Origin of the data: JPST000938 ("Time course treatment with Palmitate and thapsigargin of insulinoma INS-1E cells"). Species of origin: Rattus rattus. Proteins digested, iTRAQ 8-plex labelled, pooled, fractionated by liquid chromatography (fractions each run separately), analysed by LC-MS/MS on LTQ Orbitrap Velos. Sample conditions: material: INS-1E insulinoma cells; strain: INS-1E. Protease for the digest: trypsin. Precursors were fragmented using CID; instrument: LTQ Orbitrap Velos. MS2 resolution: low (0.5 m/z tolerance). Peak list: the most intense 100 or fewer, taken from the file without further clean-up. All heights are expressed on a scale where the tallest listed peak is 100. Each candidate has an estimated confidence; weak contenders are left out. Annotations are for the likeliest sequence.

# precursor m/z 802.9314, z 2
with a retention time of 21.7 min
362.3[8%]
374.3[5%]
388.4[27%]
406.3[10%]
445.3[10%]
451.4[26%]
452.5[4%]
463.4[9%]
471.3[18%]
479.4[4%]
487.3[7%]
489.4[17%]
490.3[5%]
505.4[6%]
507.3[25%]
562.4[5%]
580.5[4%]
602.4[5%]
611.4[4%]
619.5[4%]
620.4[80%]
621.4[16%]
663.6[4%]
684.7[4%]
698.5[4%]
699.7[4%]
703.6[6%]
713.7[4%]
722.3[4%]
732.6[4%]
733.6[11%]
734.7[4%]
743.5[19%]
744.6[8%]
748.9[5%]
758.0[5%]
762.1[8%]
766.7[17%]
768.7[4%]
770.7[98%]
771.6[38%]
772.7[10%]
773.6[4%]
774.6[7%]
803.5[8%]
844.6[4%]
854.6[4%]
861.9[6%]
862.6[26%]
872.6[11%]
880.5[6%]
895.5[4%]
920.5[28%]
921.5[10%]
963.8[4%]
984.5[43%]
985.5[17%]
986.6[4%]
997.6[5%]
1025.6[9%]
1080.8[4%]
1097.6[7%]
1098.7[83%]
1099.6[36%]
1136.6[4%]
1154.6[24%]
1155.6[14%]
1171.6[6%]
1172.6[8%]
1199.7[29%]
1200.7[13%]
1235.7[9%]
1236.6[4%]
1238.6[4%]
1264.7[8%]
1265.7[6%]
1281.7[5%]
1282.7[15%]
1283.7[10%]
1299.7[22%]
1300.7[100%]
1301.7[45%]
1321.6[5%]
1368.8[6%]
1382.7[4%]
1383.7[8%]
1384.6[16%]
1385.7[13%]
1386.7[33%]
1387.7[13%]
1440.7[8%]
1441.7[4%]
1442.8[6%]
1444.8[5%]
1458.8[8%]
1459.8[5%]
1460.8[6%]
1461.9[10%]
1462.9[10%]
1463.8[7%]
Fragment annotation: y1 451.4, y2 580.5, y3 743.5, y4 872.6, y6 1098.7, y7 1199.7, b1 406.3, b2 507.3, b4 733.6, b5 862.6, b6 1025.6, b7 1154.6, y2-H2O 562.4, y4-H2O 854.6, y5-NH3 984.5, b2-H2O 489.4, b5-H2O 844.6, b7-H2O 1136.6, a2 479.4, y1+i 452.5, b4+i 734.7, y3+i 744.6, y5-NH3+i 985.5, y6+i 1099.6, b7+i 1155.6, y7+i 1200.7
Leading candidate: (itraq8)-TTPEEYEK(itraq8)
Estimated confidence: confident
Modified residues: an iTRAQ 8-plex tag on the N-terminus and an iTRAQ 8-plex tag on K8
Elemental formula: C57[13C]14H113N15[15N]2O24
Calculated mass: 1603.8555 Da
Error: -4.5 ppm
Intensity explained: 33%
Bonds covered: 6 of 7
Measured neutral mass: 1603.848 Da
Order not shown by the fragments: P3-E4